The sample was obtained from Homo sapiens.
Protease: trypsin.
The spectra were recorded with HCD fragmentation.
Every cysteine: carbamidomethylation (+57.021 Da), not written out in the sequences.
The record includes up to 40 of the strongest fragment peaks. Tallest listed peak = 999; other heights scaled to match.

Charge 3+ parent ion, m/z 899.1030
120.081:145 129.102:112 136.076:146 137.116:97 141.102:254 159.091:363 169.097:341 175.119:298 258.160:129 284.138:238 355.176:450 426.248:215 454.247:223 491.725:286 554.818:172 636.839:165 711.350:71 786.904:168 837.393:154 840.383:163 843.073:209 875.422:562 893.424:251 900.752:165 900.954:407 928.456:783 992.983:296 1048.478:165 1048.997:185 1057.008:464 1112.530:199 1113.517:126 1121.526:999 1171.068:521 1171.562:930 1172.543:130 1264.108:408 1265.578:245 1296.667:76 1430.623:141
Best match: APWVEQEGPEYWDRETQKYKR, fairly confident
PTMs: none
Molecular formula: C122H175N33O37
Monoisotopic mass: 2694.2827 Da
Mass error: +1.7 ppm
Bond coverage: 10 of 20
Protein: HLA class I histocompatibility antigen, C alpha chain (HLA-C, P10321)
Taxon: Homo sapiens
Precursor neutral mass: 2694.287 Da
Peak annotations:
120.081 145 ?
129.102 112 ?
136.076 146 immonium Y
137.116 97 ?
141.102 254 a2
159.091 363 immonium W
169.097 341 b2
175.119 298 y1
258.160 129 ?
284.138 238 internal PW
355.176 450 b3
426.248 215 a4
454.247 223 b4
491.725 286 ?
554.818 172 y8++
636.839 165 ?
711.350 71 b6
786.904 168 y11++
837.393 154 ?
840.383 163 b7
843.073 209 y19+++
875.422 562 y20+++
893.424 251 prec-NH3+++
900.752 165 ?
900.954 407 ?
928.456 783 y14++
992.983 296 y15++
1048.478 165 y16-NH3++
1048.997 185 ?
1057.008 464 y16++
1112.530 199 y17-H2O++
1113.517 126 ?
1121.526 999 y17++
1171.068 521 y18++
1171.562 930 y18++ M+1
1172.543 130 ?
1264.108 408 y19++
1265.578 245 ?
1296.667 76 ?
1430.623 141 ?